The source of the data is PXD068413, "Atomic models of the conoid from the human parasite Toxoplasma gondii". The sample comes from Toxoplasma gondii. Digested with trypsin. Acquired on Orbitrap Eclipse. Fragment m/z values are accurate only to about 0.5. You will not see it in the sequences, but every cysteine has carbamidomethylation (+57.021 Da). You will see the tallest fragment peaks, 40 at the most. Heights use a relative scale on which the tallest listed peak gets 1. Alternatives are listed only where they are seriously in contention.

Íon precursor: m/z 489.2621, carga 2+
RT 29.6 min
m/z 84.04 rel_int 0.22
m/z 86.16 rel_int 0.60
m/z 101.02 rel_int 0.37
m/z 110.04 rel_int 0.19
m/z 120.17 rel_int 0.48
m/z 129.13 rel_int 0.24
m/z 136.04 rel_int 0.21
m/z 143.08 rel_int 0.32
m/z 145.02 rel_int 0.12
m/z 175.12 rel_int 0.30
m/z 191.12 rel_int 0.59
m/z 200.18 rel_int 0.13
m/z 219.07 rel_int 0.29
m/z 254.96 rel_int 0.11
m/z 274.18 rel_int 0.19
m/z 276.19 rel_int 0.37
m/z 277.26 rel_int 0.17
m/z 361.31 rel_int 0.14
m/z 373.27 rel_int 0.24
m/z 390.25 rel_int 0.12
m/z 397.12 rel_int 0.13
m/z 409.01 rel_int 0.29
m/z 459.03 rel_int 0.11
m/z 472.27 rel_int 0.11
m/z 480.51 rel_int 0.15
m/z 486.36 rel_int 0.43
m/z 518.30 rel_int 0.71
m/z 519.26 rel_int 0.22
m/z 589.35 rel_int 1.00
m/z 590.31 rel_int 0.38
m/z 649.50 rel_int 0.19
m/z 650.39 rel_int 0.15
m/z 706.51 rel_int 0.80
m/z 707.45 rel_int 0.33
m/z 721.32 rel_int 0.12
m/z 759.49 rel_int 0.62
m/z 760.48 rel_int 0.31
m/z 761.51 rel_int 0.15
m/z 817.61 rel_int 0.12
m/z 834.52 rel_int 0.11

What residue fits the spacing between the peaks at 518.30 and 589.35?
Between the peaks lies a gap of 71.05, matching alanine (A), for which the residue mass is 71.04.

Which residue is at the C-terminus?
R = arginine.

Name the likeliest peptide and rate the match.
- AFGIAGAASGR [99%]

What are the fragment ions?
175.12: y1, 390.25: y4, 518.30: y6, 589.35: y7, 759.49: y9, 219.07: b2, 276.19: b3, 373.27: y4-NH3, 191.12: a2, 361.31: a4, 480.51: parent-H2O++, 86.16: immonium L/I, 120.17: immonium F, 519.26: y6 M+1, 590.31: y7 M+1, 760.48: y9 M+1

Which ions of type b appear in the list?
b2 and b3.

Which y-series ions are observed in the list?
y1, y4, y6, y7 and y9.